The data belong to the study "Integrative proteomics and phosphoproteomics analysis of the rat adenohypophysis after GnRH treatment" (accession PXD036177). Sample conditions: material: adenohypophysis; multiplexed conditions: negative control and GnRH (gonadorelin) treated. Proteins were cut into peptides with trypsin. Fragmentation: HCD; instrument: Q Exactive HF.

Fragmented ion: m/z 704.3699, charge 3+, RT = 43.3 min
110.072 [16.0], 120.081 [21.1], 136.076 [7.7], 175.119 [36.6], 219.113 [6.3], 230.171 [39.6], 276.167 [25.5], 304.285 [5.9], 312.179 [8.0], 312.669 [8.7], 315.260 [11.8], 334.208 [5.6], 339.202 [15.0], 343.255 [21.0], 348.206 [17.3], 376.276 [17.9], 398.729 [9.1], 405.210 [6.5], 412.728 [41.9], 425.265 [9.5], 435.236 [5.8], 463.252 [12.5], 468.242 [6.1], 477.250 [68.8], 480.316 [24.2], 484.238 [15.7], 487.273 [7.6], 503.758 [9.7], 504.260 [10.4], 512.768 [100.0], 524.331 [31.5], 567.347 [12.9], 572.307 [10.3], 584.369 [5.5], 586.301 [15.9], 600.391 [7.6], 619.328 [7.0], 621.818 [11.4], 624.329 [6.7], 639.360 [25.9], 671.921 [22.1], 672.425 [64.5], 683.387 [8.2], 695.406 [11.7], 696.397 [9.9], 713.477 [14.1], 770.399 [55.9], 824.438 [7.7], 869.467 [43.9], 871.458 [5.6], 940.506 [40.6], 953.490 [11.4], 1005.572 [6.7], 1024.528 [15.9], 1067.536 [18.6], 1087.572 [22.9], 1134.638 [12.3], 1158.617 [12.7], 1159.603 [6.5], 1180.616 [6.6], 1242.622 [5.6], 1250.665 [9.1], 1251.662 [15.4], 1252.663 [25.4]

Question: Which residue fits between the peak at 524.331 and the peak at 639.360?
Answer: With a residue mass of 115.027, aspartate (D) matches the gap of 115.029.

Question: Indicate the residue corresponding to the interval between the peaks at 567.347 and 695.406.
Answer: A gap of 128.059 fits glutamine (Q), residue mass 128.059.

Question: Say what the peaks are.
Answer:
| m/z | ion |
|---|---|
| 175.119 | y1 +R |
| 312.179 | y2 +H |
| 425.265 | y3 +L |
| 524.331 | y4 +V |
| 639.360 | y5 +D |
| 770.399 | y6 +M |
| 869.467 | y7 +V |
| 435.236 | y7++ |
| 940.506 | y8 +A |
| 1087.572 | y9 +F |
| 1158.617 | y10 +A |
| 343.255 | b1 +[TMT6plex]-I |
| 480.316 | b2 +H |
| 567.347 | b3 +S |
| 695.406 | b4 +Q |
| 348.206 | b4++ |
| 412.728 | b5++ +E |
| 953.490 | b6 +E |
| 477.250 | b6++ |
| 1024.528 | b7 +A |
| 512.768 | b7++ |
| 586.301 | b8++ +F |
| 1242.622 | b9 +A |
| 621.818 | b9++ |
| 339.202 | b4-H2O++ |
| 468.242 | b6-H2O++ |
| 503.758 | b7-H2O++ |
| 504.260 | b7-NH3++ |
| 315.260 | a1 |
| 219.113 | AF internal |
| 110.072 | imm H |
| 120.081 | imm F |
| 230.171 | whole tag |

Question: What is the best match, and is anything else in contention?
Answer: [TMT6plex]-IHSQEEAFAVMDVLHR
ID confidence: 0.99

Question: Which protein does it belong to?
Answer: Pyridoxal kinase (Pdxk, O35331), residues 162 to 177 (other genes whose proteins hold it: 1).

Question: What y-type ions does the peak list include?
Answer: y1, y2, y3, y4, y5, y6, y7, y8, y9 and y10.

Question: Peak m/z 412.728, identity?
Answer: The ion at m/z 412.728 is b5++, corresponding to the first 5 residues (IHSQE), charge 2+.